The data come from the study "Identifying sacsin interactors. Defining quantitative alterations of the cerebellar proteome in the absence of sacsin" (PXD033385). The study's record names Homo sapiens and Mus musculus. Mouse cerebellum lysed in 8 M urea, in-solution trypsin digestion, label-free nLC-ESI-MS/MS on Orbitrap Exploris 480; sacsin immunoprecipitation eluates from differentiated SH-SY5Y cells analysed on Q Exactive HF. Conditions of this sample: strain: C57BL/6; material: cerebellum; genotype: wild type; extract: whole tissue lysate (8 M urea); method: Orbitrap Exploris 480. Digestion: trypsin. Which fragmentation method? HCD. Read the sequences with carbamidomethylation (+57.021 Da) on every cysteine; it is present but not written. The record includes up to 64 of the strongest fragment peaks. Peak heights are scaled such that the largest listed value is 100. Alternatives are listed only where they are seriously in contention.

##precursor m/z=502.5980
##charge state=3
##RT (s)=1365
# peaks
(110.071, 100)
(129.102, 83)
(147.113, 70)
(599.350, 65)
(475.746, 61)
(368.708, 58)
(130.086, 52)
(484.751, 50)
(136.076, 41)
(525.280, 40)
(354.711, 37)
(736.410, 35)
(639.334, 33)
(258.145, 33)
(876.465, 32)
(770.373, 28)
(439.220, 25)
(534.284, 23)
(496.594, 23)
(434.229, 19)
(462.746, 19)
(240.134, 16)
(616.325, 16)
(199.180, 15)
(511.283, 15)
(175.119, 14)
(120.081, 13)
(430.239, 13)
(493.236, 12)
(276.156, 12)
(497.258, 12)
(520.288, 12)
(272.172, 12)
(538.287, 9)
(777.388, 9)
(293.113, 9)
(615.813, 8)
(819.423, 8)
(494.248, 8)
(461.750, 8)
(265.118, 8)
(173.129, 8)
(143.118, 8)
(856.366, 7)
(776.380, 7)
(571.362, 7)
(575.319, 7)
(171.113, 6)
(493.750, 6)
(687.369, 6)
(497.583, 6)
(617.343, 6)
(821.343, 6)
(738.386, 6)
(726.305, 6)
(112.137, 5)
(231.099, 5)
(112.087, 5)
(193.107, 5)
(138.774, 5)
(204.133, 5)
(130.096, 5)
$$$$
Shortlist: {"LRTVEHMTVYEK": 0.99}
Mods: none | Chemical formula: C66H108N18O20S | Theoretical neutral mass: 1504.7708 Da | Backbone bonds with an ion: 7 of 11 | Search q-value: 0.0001 | Species: Mus musculus | Neutral mass: 1504.772 Da | Residues whose order the peaks leave open: L1-E5
Peak assignments: imm. H at 110.07, imm. R-NH3 at 112.09, y1-H2O at 129.10, y1-NH3 at 130.09, imm. Y at 136.08, y1 at 147.11, y2-H2O at 258.15, internal YE-CO at 265.12, y2 at 276.16, internal YE at 293.11, b6++ at 368.71, b7++ at 434.23, y3 at 439.22, b8-H2O++ at 475.75, b8++ at 484.75, p-H2O+++ at 496.59, b9-H2O++ at 525.28, b9++ at 534.28, y4 at 538.29, b5 at 599.35, b10++ at 615.81, y5 at 639.33, b6 at 736.41, y6 at 770.37